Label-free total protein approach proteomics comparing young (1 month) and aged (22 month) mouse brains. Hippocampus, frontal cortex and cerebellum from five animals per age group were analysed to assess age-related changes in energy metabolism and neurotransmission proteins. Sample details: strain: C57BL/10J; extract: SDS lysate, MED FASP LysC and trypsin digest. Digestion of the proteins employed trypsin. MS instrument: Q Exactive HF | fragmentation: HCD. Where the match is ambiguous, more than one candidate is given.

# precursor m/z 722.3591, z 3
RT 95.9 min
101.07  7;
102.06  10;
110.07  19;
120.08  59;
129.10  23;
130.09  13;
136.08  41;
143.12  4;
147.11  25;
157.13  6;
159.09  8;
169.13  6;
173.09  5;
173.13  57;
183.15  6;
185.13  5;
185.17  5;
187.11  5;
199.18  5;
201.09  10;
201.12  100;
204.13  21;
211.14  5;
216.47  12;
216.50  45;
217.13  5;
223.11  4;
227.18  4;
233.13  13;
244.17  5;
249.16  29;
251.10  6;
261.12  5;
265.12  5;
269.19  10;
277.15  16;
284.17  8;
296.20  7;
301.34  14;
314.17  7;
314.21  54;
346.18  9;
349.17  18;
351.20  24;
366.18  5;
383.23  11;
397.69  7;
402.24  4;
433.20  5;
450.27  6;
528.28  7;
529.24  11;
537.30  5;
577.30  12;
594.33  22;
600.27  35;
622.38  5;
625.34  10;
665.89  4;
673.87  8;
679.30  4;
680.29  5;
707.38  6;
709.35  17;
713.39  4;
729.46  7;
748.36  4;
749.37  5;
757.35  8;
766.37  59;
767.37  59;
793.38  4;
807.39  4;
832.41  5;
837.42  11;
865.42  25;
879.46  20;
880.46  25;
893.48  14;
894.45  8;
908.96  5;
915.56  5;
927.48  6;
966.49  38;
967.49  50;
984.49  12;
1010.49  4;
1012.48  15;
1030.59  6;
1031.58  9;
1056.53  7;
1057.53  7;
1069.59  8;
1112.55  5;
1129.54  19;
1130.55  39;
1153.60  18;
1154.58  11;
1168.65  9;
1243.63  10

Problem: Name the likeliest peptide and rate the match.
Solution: RAN(deam)GEAPPAFPYWYFLHK
Confidence: probable

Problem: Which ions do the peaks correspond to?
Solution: 147.11: y1 | 284.17: y2 | 707.38: y5 | 893.48: y6 | 1056.53: y7 | 1153.60: y8 | 577.30: y8²⁺ | 529.24: b5 | 265.12: b5²⁺ | 600.27: b6 | 349.17: b7²⁺ | 397.69: b8²⁺ | 865.42: b9 | 433.20: b9²⁺ | 1012.48: b10 | 129.10: y1-H2O | 130.09: y1-NH3 | 680.29: b7-NH3 | 837.42: a9 | 984.49: a10 | 102.06: imm E | 110.07: imm H | 120.08: imm F | 136.08: imm Y | 159.09: imm W